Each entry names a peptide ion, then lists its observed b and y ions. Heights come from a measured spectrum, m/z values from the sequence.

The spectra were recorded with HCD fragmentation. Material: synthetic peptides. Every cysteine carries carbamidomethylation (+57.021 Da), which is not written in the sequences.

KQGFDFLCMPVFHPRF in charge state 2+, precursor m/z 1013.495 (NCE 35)
166.086 3 y1
257.161 12 b2
314.182 4 b3
322.187 7 y2
419.240 71 y3
461.251 6 b4
556.299 38 y4
576.278 19 b5
703.367 20 y5
723.346 8 b6
725.860 3 y11++
802.436 8 y6
836.430 11 b7
885.418 5 y14++
899.489 100 y7
996.461 7 b8
1030.529 36 y8
1127.501 6 b9
1190.560 61 y9
1303.644 31 y10
1323.622 3 b11
1450.712 18 y11
1565.739 5 y12

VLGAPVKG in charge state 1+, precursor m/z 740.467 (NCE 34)
204.134 65 y2
213.160 12 b2
270.181 37 b3
303.203 8 y3
341.218 12 b4
400.255 100 y4
438.271 15 b5
471.293 7 y5
528.314 15 y6
537.340 7 b6
641.398 8 y7
665.434 4 b7

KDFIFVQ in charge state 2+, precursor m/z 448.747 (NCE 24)
147.076 100 y1
244.129 7 b2
246.145 24 y2
326.179 1 b5++
375.713 1 b6++
391.198 7 b3
393.213 7 y3
504.282 17 b4
651.350 38 b5
750.419 56 b6

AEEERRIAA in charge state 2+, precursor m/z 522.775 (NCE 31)
161.092 8 y2
201.087 19 b2
293.693 35 y5++
330.130 2 b3
358.214 27 y6++
386.191 11 b6++
422.735 25 y7++
430.277 5 y4
442.733 3 b7++
478.251 8 b8++
487.257 100 y8++

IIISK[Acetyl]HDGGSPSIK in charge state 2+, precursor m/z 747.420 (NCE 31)
147.113 17 y1
227.175 69 b2
340.259 15 b3
444.282 42 y4
449.225 14 y9++
577.794 66 y11++
634.336 100 y12++
645.357 37 y7
690.878 29 y13++
760.384 36 y8
849.483 14 b7
897.442 85 y9
1050.558 14 b10
1067.548 14 y10
1154.580 65 y11
1267.664 65 y12